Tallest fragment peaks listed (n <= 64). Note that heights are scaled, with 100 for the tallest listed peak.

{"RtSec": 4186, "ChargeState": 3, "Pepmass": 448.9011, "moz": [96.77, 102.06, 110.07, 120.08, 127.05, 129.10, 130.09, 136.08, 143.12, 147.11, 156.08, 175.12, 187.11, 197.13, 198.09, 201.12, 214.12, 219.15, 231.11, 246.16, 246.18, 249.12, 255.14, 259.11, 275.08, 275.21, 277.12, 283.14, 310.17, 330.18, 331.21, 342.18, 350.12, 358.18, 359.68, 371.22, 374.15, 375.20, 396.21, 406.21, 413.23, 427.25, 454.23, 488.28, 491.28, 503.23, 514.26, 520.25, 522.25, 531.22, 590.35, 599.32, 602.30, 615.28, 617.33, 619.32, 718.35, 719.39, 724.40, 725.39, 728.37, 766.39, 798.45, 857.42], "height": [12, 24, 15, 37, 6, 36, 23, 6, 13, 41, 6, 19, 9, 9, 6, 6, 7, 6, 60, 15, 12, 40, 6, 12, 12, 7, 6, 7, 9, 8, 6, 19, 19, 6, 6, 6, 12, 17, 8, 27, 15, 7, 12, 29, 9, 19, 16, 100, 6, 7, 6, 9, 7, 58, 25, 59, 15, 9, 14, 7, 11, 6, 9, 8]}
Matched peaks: 102.06 is Imm-E, 175.12 is y1, 246.16 is y2, 358.18 is y3-NH3, 375.20 is y3, 488.28 is y4, 599.32 is y5-H2O, 615.28 is b5, 617.33 is y5, 728.37 is b6, 857.42 is b7
Interpretation: [+57.0215]-RQASDIEIEAR - uncertain
Precursor neutral mass: 1343.681 Da

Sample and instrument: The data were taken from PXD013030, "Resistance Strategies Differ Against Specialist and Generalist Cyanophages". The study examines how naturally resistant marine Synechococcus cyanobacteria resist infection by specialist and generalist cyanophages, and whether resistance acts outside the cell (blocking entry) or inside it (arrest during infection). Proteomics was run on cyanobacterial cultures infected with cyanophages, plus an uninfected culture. Experimental condition: organism: Synechococcus; treatment: cyanophage infection. Proteolysis: trypsin. Which instrument and fragmentation? Q Exactive and HCD.